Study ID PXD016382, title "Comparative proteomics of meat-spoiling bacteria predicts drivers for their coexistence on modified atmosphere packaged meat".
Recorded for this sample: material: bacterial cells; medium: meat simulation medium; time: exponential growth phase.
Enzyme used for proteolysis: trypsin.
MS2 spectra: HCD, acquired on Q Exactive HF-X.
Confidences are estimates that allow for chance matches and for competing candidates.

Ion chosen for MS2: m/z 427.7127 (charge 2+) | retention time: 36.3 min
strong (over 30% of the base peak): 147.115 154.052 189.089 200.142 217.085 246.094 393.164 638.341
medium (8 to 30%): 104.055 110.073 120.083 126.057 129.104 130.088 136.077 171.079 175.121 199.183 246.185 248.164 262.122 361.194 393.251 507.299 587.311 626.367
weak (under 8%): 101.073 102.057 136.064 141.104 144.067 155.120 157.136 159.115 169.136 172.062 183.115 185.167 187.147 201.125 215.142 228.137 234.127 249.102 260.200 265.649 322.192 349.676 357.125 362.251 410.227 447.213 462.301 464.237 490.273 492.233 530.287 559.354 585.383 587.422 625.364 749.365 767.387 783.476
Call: SEMNFVK (99%)
Elemental formula: C37H59N9O12S; Theoretical neutral mass: 853.4004 Da; Matched intensity: 57%; Bond coverage: 6 of 6
Explained peaks: 189.089 (a2), 638.341 (y5), 217.085 (b2), 393.164 (int. MNF), 147.115 (y1), 246.094 (int. MN), 129.104 (y1-H2O), 246.185 (y2), 120.083 (immonium F), 507.299 (y4), 130.088 (y1-NH3), 393.251 (y3), 104.055 (immonium M), 361.194 (int. NFV), 262.122 (int. NF), 767.387 (y6), 102.057 (immonium E), 490.273 (y4-NH3), 492.233 (int. MNFV), 234.127 (int. NF-CO)